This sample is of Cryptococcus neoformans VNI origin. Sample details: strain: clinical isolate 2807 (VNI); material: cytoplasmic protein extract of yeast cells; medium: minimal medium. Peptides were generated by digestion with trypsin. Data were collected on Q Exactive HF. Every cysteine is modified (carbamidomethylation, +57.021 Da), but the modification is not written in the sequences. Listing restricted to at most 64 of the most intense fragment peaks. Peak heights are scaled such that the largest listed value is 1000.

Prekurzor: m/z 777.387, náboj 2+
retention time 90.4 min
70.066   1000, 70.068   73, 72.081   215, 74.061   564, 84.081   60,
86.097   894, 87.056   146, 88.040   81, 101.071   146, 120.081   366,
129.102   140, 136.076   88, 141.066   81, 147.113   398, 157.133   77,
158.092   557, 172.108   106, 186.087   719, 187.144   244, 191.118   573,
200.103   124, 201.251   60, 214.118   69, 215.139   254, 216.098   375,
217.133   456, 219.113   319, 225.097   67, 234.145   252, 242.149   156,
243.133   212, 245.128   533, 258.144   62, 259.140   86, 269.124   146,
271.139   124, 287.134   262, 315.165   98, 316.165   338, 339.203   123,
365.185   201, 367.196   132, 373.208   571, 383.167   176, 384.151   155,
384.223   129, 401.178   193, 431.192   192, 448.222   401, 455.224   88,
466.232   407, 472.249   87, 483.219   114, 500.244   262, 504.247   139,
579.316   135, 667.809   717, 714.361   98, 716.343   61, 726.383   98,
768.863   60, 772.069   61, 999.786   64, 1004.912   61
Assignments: 147.11 = y1 +K, 234.15 = y2 +S, 365.19 = y3 +M, 466.23 = y4 +T, 579.32 = y5 +L, 726.38 = y6 +F, 186.09 = b2 +NA, 287.13 = b3 +T, 401.18 = b4 +N, 500.24 = b5 +V, 129.10 = y1-H2O, 448.22 = y4-H2O, 269.12 = b3-H2O, 383.17 = b4-H2O, 384.15 = b4-NH3, 483.22 = b5-NH3, 87.06 = a1, 158.09 = a2, 259.14 = a3, 472.25 = a5, 768.86 = precursor-NH3 2+, 172.11 = internal QA-CO, 187.14 = internal LT-CO, 191.12 = internal AF-CO, 200.10 = internal QA, 214.12 = internal NV, 215.14 = internal LT, 216.10 = internal TN, 219.11 = internal AF, 315.17 = internal TNV, 72.08 = imm V, 74.06 = imm T, 84.08 = imm K-NH3, 86.10 = imm L/I, 101.07 = imm Q, 120.08 = imm F
Hits:
* NATNVEQAFLTMSK [firm, 99%]
Mods: none | Molecular formula: C66H108N18O23S | Share of listed intensity explained: 62% | Cleavages seen: 10 of 13 | Source protein: GTP-binding protein ypt1 (CNAG_05068, J9VIQ6) | Order taken from the database: N1-A2, E6-A8